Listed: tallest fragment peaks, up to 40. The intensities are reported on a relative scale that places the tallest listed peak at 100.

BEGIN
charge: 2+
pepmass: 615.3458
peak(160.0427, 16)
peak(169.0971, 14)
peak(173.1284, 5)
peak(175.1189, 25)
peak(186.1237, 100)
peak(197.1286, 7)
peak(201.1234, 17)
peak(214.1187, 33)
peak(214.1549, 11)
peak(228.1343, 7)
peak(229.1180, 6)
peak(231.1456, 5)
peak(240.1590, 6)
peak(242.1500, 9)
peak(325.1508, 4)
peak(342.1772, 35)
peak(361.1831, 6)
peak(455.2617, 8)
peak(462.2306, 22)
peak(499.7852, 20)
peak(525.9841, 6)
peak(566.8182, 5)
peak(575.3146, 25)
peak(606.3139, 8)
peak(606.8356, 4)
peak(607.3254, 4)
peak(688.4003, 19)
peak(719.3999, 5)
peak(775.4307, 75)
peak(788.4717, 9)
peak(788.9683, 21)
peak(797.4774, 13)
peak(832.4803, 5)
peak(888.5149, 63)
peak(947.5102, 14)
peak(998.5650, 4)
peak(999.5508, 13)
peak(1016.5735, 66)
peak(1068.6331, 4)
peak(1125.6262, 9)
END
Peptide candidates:
  NVQLSLLTE(+57.02)R (prob. 0.90)
Modified residues: carbamidomethylation on E9; Explained intensity: 79%; Bonds covered: 8 of 9; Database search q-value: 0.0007; Observed mass: 1228.677 Da
Interpreted peaks: int. LS-CO (173.1284), y1 (175.1189), a2 (186.1237), int. LS (201.1234), b2 (214.1187), int. QL-CO (214.1549), int. VQ (228.1343), int. QL (242.1500), b3-NH3 (325.1508), b3 (342.1772), y2 (361.1831), b4 (455.2617), y3 (462.2306), y8-H2O 2+ (499.7852), y4 (575.3146), p-NH3 2+ (606.8356), y5 (688.4003), y6 (775.4307), y7 (888.5149), y8-H2O (998.5650), y8-NH3 (999.5508), y8 (1016.5735)

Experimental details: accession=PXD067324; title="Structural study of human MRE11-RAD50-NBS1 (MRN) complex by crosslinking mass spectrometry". Species sampled: Homo sapiens. Crosslinking mass spectrometry of purified recombinant human MRE11-RAD50-NBS1 (MRN) complex bound to DNA in the presence of ATM, to support cryo-EM structural models of DNA end sensing. One crosslinked gel sample was injected twice with two stepped collision energy settings. Sample details: material: purified recombinant MRN complex with ATM and DNA; strain: Expi293F (expression host); treatment: BS3 crosslinking with 80 bp dsDNA, ATP and ATM; extract: in-gel trypsin digest. Protease: trypsin. Source instrument: Orbitrap Exploris 480. Note that fragments of known charge are reported as if singly charged.